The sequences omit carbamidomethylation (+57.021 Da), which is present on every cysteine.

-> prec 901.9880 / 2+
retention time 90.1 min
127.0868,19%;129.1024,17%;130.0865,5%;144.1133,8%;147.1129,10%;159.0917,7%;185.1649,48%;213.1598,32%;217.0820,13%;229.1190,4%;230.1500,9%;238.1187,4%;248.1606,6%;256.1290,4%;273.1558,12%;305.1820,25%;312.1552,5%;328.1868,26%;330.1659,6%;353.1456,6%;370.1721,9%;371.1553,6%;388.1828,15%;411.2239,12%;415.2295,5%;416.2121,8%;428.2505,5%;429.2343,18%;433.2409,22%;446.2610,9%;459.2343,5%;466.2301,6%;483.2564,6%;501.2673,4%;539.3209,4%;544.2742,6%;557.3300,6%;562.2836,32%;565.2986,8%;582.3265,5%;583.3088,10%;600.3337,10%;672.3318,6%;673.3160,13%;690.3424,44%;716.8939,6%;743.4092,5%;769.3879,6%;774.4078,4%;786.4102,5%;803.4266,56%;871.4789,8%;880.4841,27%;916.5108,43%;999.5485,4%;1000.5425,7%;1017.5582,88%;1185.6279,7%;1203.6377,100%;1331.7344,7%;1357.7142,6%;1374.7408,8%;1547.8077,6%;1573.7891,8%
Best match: VLDTK[+43.0058]WTLLQEQGTK
Chance of being right: 98%
PTMs: carbamylation on K5
Molecular formula: C80H131N21O26
Monoisotopic mass: 1801.9574 Da
Explained intensity: 84%
Measured neutral mass: 1801.961 Da
Peak identities: 1203.64 (y10); 1017.56 (y9); 803.43 (y7); 185.16 (a2); 690.34 (y6); 916.51 (y8); 562.28 (y5); 213.16 (b2); 328.19 (b3); 305.18 (y3); 433.24 (y4); 429.23 (b4); 129.10 (y1-H2O); 388.18 (internal DTK[+43.0058]); 217.08 (internal DT); 673.32 (y6-NH3); 273.16 (internal TK[+43.0058]); 411.22 (b4-H2O); 147.11 (y1); 583.31 (b5-NH3); 600.33 (b5); 370.17 (internal DTK[+43.0058]-H2O); 230.15 (y2-H2O); 1573.79 (y13-NH3); 1374.74 (y11); 416.21 (y4-NH3); 1185.63 (y10-H2O); 159.09 (immonium W); 1000.54 (b8); 544.27 (y5-H2O); 1357.71 (y11-NH3); 672.33 (y6-H2O); 330.17 (internal LDT); 248.16 (y2); 769.39 (b6-NH3); 312.16 (internal LDT-H2O); 582.33 (b5-H2O); 786.41 (b6); 459.23 (internal TK[+43.0058]W); 415.23 (y4-H2O); 130.09 (y1-NH3); 999.55 (y9-H2O); 501.27 (internal LDTK[+43.0058]); 229.12 (internal LD)

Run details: The sample under study is from Homo sapiens. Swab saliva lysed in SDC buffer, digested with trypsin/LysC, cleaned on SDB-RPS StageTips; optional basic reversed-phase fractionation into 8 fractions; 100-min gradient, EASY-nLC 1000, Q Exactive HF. Experimental condition: material: saliva; clinical group: healthy; fraction: 1. The sample was digested using trypsin. Spectra were acquired by HCD fragmentation.